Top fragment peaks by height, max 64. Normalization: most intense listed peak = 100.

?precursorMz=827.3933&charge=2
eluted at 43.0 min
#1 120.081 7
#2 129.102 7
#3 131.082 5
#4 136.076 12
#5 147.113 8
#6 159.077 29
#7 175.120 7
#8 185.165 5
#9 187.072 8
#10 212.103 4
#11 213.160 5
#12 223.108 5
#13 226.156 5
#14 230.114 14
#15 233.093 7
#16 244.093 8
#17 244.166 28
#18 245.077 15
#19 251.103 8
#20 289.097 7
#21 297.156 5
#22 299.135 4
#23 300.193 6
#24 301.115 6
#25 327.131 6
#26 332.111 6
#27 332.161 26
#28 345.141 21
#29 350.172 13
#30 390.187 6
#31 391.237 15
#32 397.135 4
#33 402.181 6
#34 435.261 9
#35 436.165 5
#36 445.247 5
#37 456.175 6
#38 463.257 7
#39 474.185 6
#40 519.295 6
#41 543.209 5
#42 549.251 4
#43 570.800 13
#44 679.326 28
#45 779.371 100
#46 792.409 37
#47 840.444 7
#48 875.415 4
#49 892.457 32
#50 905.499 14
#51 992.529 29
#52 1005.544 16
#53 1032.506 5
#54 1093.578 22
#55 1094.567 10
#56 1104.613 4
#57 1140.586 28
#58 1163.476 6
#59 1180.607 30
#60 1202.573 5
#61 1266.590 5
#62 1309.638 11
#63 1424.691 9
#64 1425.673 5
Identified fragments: 792.41 is y6; 1180.61 is y10; 992.53 is y8; 159.08 is b2; 679.33 is y5; 244.17 is y2; 1093.58 is y9; 345.14 is b4; 245.08 is internal-DE; 391.24 is y3; 905.50 is y7; 230.11 is b3; 1309.64 is y11; 244.09 is internal-GAD; 187.07 is internal-AD; 147.11 is y1; 289.10 is internal-C[Carbamidomethyl]Q; 120.08 is imm. F; 129.10 is y1-H2O; 402.18 is internal-IC[Carbamidomethyl]Q; 519.30 is y4; 327.13 is b4-H2O; 474.19 is b5; 332.11 is internal-DES; 456.18 is b5-H2O; 131.08 is a2; 226.16 is y2-H2O; 543.21 is b6-H2O; 436.17 is internal-C[Carbamidomethyl]QF; 549.25 is internal-IC[Carbamidomethyl]QF; 212.10 is b3-H2O
Match: TGADESTSIIC[Carbamidomethyl]QFPK - almost certain
Elemental formula: C70H112N18O26S | Precursor mass error: +0.3 ppm | Intensity explained: 51% | Cleavages seen: 13 of 14 | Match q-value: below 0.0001 | From protein: D-xylose 1-dehydrogenase (NADP(+), D-xylono-1,5-lactone-forming) (FUG_LOCUS431679, A0A2H3G438) | Organism: Gibberella zeae | Observed mass: 1652.772 Da | Order taken from the database: T1-G2

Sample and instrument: Biological source: Fusarium graminearum. The sample: extract: stress granule-enriched fraction. Digestion protease: trypsin. Mass spectrometer: Q Exactive.